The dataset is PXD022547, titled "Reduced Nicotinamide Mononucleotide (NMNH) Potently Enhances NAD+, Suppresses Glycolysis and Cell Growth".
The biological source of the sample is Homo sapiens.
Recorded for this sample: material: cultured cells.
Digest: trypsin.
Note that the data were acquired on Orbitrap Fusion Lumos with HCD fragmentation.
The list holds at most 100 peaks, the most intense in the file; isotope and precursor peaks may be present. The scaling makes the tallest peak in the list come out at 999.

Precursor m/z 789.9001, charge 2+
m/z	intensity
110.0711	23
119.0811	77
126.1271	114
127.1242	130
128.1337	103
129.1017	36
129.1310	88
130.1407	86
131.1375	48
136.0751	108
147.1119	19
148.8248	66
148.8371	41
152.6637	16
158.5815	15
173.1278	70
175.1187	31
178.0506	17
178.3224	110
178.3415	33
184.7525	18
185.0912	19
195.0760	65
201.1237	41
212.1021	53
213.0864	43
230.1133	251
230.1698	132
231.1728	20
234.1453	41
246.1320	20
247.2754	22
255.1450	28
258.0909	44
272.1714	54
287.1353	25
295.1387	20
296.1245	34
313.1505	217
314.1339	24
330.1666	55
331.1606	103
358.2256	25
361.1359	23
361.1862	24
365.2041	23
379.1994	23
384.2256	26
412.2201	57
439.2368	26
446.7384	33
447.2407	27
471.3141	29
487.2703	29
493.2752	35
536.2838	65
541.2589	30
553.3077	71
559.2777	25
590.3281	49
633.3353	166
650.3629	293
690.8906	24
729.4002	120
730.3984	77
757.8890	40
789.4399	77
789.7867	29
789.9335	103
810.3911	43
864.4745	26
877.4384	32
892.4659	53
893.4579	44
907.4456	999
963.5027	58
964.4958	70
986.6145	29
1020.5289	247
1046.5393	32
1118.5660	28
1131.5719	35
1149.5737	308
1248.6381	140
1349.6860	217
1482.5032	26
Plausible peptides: {"TQTVELPC(+57.02)PPPSPR": "99%"}
PTMs: carbamidomethylation on C8 | Molecular formula: C68H111N19O22S | Backbone bonds with an ion: 10 of 13 | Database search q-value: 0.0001 | From protein: Kelch domain-containing protein 4 (KLHDC4, Q8TBB5) | Position in protein: 51-64 | Species: Homo sapiens
Ions assigned:
mz,ion
175.1187,y1+
272.1714,y2+
553.3077,y5+
650.3629,y6+
810.3911,y7+
907.4456,y8+
1020.5289,y9+
1149.5737,y10+
1248.6381,y11+
1349.6860,y12+
230.1133,b2+
331.1606,b3+
255.1450,y2-NH3+
536.2838,y5-NH3+
633.3353,y6-NH3+
212.1021,b2-H2O+
213.0864,b2-NH3+
313.1505,b3-H2O+
314.1339,b3-NH3+
412.2201,b4-H2O+
541.2589,b5-H2O+
173.1278,int. TV-CO
185.0912,int. PS
201.1237,int. TV
258.0909,int. PC(+57.02)
330.1666,int. TVE
379.1994,int. PPPS
126.1271,reporter ion
127.1242,reporter ion
128.1337,reporter ion
129.1310,reporter ion
130.1407,reporter ion
131.1375,reporter ion